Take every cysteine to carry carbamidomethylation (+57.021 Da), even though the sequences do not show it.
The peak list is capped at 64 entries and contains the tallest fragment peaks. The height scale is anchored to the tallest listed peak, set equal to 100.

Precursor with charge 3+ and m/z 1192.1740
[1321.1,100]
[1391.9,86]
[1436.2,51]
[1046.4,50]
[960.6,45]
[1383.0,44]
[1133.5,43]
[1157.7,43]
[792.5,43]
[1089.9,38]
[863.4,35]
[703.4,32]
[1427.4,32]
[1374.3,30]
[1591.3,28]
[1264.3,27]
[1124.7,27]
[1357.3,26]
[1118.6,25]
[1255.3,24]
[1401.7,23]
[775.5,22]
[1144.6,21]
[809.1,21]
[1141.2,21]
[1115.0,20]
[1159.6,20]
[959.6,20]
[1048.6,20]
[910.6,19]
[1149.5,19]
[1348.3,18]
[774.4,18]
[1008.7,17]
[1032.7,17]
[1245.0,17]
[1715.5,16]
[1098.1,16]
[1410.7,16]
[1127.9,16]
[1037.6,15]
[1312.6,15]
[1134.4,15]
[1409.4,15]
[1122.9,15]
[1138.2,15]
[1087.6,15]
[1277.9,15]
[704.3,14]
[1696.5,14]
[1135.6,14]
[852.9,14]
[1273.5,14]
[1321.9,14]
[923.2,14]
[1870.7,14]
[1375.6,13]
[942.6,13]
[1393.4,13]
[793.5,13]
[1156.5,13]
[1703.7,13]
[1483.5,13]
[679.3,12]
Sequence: TEYQQAAAANSSSSSGN[Deamidated]TDSSQGEQQQQGDQQKQ, more likely than not, 75%; or TEYQQAAAANSSSSSGNTDSSQ[Deamidated]GEQQQQGDQQKQ, less likely, 20%
Same sequence; the site is what is uncertain.
Neutral mass: 3573.500 Da
Labelled peaks for the leading candidate: y6+ = 703.4, b7-H2O+ = 774.4, b7-NH3+ = 775.5, b7+ = 792.5, b7+ isotope = 793.5, y14++ = 809.1, b8+ = 863.4, y8-NH3+ = 942.6, y8+ = 959.6, y17++ = 960.6, y19-H2O++ = 1037.6, y19++ = 1046.4, b10+ = 1048.6, y9+ = 1087.6, y20++ = 1089.9, b11-NH3+ = 1118.6, y21++ = 1133.5, b25++ = 1245.0, y24++ = 1264.3, y25++ = 1321.1, y27++ = 1391.9, y12+ = 1401.7, y28++ or b28-H2O++ = 1427.4, b15+ = 1483.5, y31++ = 1591.3, y15+ = 1703.7

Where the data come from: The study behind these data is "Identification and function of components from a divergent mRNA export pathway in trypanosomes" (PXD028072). The origin of the sample is Trypanosoma cruzi Dm28c. Affinity-purified proteins were run into 4–12% NuPAGE gel, silver-stained, excised and digested in-gel with trypsin; peptides were analysed by nano LC-MS/MS on C18 with an Orbitrap (data-dependent CID). Sample details: strain: Dm28c; genotype: wild type. The protease here was trypsin. MS instrument: LTQ Orbitrap XL ETD. Fragment m/z values are accurate only to about 0.5.